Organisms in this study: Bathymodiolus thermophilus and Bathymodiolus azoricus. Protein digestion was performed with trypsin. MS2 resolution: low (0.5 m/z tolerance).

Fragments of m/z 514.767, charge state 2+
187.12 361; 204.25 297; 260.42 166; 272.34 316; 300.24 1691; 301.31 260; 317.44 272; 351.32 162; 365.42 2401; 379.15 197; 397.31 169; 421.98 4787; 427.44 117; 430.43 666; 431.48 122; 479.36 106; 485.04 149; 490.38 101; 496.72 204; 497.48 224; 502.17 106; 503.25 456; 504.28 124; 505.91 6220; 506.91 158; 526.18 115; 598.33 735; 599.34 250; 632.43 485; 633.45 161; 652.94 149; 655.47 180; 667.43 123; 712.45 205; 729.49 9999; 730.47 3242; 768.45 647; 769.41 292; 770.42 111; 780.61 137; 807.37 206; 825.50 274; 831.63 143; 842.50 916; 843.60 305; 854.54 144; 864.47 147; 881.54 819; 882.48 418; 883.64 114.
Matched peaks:
- 204.25: y2 +GK
- 317.44: y3 +L
- 503.25: y5 +GE
- 632.43: y6 +E
- 729.49: y7 +P
- 365.42: y7²⁺
- 842.50: y8 +L
- 421.98: y8²⁺
- 187.12: b2 +AD
- 300.24: b3 +L
- 882.48: b9
- 272.34: a3
- 505.91: p-H2O²⁺
- 504.28: y5 M+1
- 633.45: y6 M+1
- 730.47: y7 M+1
- 843.60: y8 M+1
- 883.64: b9 M+1
ID: ADLPEGELGK
Chance of being right: 99%
Modified residues: none
Formula: C44H73N11O17
Matched intensity: 81%
Bond coverage: 7 of 9
Source protein: AprA (aprA, A8JZM3)
Residues the ladder does not order: A1-D2, G6-E7